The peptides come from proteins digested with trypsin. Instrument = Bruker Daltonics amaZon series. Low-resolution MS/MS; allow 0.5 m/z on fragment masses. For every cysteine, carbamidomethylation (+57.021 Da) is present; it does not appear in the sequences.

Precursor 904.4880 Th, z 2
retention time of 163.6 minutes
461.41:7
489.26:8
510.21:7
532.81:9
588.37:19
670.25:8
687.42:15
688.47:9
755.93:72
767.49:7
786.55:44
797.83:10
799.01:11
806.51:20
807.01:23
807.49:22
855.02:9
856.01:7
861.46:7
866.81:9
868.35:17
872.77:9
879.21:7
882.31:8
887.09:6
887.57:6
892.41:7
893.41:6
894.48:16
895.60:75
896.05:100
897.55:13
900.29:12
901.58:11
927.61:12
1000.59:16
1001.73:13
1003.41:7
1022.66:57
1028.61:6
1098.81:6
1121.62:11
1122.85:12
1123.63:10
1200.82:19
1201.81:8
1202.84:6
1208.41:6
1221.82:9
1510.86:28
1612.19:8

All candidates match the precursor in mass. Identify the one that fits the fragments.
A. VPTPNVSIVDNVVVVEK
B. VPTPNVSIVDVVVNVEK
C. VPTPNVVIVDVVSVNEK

Option: B; peptide: VPTPNVSIVDVVVNVEK. The matched b and y ions number 10 for A, 14 for B and 7 for C.

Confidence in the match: high
Peak assignments: 895.60 prec-18^2+ | 755.93 y14^2+ | 1022.66 b10 | 786.55 y7 | 1510.86 y14 | 806.51 y15^2+ | 1200.82 y11 | 588.37 y5 | 1000.59 y9 | 687.42 y6 | 1001.73 y9 isotope | 1121.62 b11 | 901.58 y8 | 855.02 y16^2+ | 489.26 y4 | 1201.81 y11 isotope